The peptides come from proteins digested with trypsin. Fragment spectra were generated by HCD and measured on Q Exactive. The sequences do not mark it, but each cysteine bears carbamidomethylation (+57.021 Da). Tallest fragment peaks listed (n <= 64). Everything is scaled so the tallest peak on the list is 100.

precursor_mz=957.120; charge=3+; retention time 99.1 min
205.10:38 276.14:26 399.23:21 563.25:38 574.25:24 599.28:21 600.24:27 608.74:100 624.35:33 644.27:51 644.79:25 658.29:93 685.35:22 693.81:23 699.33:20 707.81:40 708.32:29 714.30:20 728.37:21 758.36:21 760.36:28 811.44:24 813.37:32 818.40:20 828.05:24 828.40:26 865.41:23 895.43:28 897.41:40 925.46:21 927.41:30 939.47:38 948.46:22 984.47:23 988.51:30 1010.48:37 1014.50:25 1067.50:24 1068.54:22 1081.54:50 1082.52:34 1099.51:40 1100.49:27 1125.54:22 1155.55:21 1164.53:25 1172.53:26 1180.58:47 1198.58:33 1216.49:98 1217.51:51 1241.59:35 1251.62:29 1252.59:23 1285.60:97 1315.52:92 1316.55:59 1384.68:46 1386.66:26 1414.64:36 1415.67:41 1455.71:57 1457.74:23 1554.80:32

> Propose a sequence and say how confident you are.
  ANEFHDVNCEVVAVSVDSHFSHLAW (0.99)

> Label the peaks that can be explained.
m/z 205.10: y1
m/z 276.14: y2
m/z 600.24: b10-17^2
m/z 608.74: b10^2
m/z 658.29: b11^2
m/z 707.81: b12^2
m/z 714.30: b6
m/z 728.37: y13^2
m/z 760.36: y6
m/z 813.37: b7
m/z 927.41: b8
m/z 984.47: y8
m/z 1099.51: y9
m/z 1172.53: b21^2
m/z 1180.58: y10-18
m/z 1198.58: y10
m/z 1216.49: b10
m/z 1285.60: y11
m/z 1315.52: b11
m/z 1384.68: y12
m/z 1414.64: b12
m/z 1455.71: y13
m/z 1554.80: y14

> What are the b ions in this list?
b6, b7, b8, b10, b11, b12 and b21.

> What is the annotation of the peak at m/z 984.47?
m/z 984.47 = y8; the last 8 residues (SHFSHLAW), charge 1+.

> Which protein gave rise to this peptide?
Thioredoxin-dependent peroxide reductase, mitochondrial (PRDX3, P30048), residues 119 to 143.

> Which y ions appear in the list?
y1, y2, y6, y8, y9, y10, y11, y12, y13 and y14.